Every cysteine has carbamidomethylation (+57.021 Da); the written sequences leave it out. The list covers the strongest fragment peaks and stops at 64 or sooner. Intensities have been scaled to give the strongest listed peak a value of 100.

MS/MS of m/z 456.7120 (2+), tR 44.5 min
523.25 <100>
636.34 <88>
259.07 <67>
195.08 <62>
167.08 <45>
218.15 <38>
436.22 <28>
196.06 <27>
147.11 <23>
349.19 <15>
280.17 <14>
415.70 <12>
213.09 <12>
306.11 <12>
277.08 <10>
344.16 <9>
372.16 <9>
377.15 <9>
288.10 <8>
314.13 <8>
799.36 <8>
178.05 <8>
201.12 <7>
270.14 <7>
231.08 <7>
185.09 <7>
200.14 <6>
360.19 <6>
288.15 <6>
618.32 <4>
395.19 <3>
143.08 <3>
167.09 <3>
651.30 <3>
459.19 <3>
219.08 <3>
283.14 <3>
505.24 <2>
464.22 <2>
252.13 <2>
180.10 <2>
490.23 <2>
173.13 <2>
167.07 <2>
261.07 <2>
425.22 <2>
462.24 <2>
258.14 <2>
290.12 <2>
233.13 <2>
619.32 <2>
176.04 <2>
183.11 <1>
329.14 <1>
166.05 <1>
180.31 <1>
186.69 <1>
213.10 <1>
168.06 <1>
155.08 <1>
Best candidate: EM(ox)ISSMAK
Match confidence: almost certain
Elemental formula: C36H65N9O14S2 | Protein: Alanine dehydrogenase (alaDH, Q6MKC3) | Position in protein: 253-260 | Protein's organism: Bdellovibrio bacteriovorus | Order not shown by the fragments: E1-M2
Ions assigned: y1 at 147.11, y2-H2O at 200.14, y2-NH3 at 201.12, b2-CH4SO at 213.09, y2 at 218.15, internal-SM at 219.08, b2-H2O at 259.07, internal-ISS-H2O at 270.14, b2 at 277.08, internal-SSM-H2O at 288.10, internal-ISS at 288.15, internal-SMA at 290.12, internal-SSM at 306.11, y3 at 349.19, b3-H2O at 372.16, internal-SSMA at 377.15, y4 at 436.22, b4-H2O at 459.19, y5-H2O at 505.24, y5 at 523.25, y6-H2O at 618.32, y6-NH3 at 619.32, y6 at 636.34

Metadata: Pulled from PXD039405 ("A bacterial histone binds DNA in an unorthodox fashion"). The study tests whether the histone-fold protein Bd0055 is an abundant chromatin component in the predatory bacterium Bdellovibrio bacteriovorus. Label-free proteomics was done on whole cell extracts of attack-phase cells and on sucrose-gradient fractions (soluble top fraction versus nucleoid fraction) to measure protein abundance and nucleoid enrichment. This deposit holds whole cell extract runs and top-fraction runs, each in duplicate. Sample details: organism: Bdellovibrio bacteriovorus; material: cells; extract: whole cell extract; method: Q Exactive, HCD, 120 min gradient. Protease for the digest: trypsin. The experiment used HCD for fragmentation.